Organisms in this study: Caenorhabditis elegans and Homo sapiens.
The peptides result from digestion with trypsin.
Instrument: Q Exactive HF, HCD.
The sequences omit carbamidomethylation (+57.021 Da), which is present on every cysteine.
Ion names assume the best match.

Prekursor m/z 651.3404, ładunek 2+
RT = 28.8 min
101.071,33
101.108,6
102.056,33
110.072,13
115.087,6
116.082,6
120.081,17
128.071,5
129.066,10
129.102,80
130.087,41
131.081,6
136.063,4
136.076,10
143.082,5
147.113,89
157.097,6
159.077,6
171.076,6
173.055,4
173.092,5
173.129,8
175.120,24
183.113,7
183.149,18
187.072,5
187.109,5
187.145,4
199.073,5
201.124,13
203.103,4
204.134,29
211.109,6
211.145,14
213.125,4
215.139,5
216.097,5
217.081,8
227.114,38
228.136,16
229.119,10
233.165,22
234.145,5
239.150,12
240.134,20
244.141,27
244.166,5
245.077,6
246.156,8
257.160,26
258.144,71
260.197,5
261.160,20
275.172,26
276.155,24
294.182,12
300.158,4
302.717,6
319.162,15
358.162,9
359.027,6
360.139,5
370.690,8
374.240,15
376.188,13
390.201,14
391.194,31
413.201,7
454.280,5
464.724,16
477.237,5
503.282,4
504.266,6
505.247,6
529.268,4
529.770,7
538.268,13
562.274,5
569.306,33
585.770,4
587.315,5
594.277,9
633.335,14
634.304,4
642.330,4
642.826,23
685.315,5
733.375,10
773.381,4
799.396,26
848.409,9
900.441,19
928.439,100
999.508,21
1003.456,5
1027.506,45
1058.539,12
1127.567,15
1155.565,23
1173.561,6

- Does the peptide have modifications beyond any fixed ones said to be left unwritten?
  No, there is none to report.

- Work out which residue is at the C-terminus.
  Residue: lysine (K).

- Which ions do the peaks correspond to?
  [(928.44, "b8"), (147.11, "y1"), (129.10, "y1-H2O"), (258.14, "y2-NH3"), (1027.51, "b9"), (130.09, "y1-NH3"), (227.11, "b2-NH3"), (101.07, "imm(Q)"), (102.06, "imm(E)"), (569.31, "b5"), (391.19, "b7-H2O++"), (244.14, "b2"), (799.40, "b7"), (257.16, "y2-H2O"), (275.17, "y2"), (642.83, "precursor-NH3++"), (1155.57, "b10"), (999.51, "a9"), (900.44, "a8"), (183.15, "PI-CO internal"), (228.14, "VQ internal"), (464.72, "b8++"), (1127.57, "a10"), (374.24, "y3"), (211.15, "PI internal"), (201.12, "ID-CO internal"), (1058.54, "y9"), (229.12, "ID internal"), (733.38, "y6"), (358.16, "EEV internal"), (217.08, "DT internal"), (529.77, "y9++"), (101.11, "imm(K)"), (505.25, "b9-H2O++"), (454.28, "b4"), (360.14, "TEE internal"), (199.07, "DT-H2O internal"), (503.28, "y4"), (642.33, "precursor-H2O++")]

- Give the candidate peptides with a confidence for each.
  SRPIDTEEVQK (0.99)

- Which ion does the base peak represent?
  Ion b8 is the peak at m/z 928.439: the first 8 residues (SRPIDTEE), charge 1+.